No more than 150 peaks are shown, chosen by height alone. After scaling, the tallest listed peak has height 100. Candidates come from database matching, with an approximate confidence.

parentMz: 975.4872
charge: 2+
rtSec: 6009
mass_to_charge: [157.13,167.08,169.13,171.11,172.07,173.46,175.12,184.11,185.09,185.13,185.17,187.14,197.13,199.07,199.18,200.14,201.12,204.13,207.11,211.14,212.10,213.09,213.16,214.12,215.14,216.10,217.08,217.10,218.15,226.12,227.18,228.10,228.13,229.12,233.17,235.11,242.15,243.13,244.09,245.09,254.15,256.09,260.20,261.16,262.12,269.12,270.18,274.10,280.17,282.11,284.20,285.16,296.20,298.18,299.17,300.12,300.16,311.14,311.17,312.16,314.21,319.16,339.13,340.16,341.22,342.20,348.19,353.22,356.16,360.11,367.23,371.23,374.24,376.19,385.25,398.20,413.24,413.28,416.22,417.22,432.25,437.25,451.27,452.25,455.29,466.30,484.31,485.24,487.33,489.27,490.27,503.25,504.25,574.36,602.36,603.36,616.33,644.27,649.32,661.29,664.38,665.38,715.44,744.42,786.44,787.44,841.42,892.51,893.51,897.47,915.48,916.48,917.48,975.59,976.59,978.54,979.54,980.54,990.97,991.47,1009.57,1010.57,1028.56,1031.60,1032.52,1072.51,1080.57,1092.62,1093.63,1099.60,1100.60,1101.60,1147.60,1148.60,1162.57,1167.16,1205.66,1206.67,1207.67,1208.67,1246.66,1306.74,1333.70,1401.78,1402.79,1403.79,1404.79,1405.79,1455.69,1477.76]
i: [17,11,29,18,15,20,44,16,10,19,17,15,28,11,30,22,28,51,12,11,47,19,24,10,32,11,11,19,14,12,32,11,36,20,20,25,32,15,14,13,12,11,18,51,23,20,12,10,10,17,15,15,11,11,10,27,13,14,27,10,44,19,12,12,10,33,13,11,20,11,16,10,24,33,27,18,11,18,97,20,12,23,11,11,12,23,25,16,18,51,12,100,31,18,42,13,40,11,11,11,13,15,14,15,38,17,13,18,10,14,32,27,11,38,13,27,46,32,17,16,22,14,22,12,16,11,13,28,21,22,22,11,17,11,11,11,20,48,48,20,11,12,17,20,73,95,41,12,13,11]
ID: FNPNGSSFAIEGIISPDGK
Confidence: 0.99
Modifications: none | Precursor error: +3.5 ppm | Protein match: Phosphoribosylformylglycinamidine synthase (purL, D5RA32) | Residues: 1195-1213 | Organism: Fusobacterium nucleatum | Precursor neutral mass: 1948.960 Da
Interpreted peaks: 204.13 = y2, 245.09 = b2-NH3, 262.12 = b2, 269.12 = int(PNG), 280.17 = int(ISP-H2O), 282.11 = int(SPD-H2O), 284.20 = int(GII), 296.20 = int(IIS-H2O), 298.18 = int(ISP), 300.12 = int(SPD), 300.16 = int(IEG), 314.21 = int(IIS), 319.16 = y3, 356.16 = int(PNGS), 371.23 = int(GIIS), 398.20 = y4-H2O, 413.24 = int(IEGI), 416.22 = y4, 417.22 = y4 13C, 485.24 = y5-H2O, 503.25 = y5, 504.25 = y5 13C, 616.33 = y6, 786.44 = y8, 787.44 = y8 13C, 897.47 = y9-H2O, 915.48 = y9, 916.48 = y9 13C, 917.48 = y9 13C2, 1028.56 = y10, 1099.60 = y11, 1100.60 = y11 13C, 1101.60 = y11 13C2, 1333.70 = y13, 1477.76 = y15

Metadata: Species of origin: Fusobacterium nucleatum subsp. nucleatum ATCC 23726. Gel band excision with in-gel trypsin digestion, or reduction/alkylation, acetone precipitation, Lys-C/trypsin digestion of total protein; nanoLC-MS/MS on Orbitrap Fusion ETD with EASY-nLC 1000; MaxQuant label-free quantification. Protein cleavage by trypsin. MS/MS on Orbitrap Fusion, fragmentation by HCD.